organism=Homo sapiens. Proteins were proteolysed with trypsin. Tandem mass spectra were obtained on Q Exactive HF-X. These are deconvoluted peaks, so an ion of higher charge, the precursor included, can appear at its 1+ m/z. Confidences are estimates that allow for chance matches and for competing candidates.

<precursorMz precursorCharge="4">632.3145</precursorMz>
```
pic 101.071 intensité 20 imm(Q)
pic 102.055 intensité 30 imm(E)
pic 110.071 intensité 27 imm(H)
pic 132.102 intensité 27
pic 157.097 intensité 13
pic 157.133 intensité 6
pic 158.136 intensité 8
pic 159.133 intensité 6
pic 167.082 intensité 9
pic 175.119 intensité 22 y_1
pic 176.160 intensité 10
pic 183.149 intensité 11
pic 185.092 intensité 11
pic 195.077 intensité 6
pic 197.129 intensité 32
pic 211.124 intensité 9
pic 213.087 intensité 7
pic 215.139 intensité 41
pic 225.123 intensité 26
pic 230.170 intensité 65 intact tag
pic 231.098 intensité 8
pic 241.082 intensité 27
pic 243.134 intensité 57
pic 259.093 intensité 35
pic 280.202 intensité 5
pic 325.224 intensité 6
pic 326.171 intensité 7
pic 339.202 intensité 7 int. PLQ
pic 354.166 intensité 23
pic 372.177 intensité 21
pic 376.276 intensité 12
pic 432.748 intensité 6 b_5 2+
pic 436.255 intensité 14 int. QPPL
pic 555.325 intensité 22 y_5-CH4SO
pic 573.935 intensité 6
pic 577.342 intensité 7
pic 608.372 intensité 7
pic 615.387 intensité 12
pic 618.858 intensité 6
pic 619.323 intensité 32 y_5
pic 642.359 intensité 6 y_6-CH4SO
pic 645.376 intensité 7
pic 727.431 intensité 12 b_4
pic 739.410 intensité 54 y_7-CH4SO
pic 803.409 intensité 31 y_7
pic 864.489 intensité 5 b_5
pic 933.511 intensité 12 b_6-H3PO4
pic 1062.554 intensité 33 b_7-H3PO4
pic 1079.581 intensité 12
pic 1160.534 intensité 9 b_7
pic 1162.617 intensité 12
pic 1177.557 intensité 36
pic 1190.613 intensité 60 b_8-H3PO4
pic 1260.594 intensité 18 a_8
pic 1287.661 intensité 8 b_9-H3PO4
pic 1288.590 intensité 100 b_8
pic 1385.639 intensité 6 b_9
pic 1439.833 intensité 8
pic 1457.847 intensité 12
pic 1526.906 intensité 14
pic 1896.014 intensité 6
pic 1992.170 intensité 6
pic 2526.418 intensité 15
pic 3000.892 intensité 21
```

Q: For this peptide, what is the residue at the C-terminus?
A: Arginine, R.

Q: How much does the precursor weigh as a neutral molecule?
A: It comes to 2525.229 Da, via (m/z − 1.00728) × 4.

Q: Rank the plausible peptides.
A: [TMT6plex]-LQQQHS[Phospho]EQPPLQPSPVM[Oxidation]TR
Estimated confidence: 99%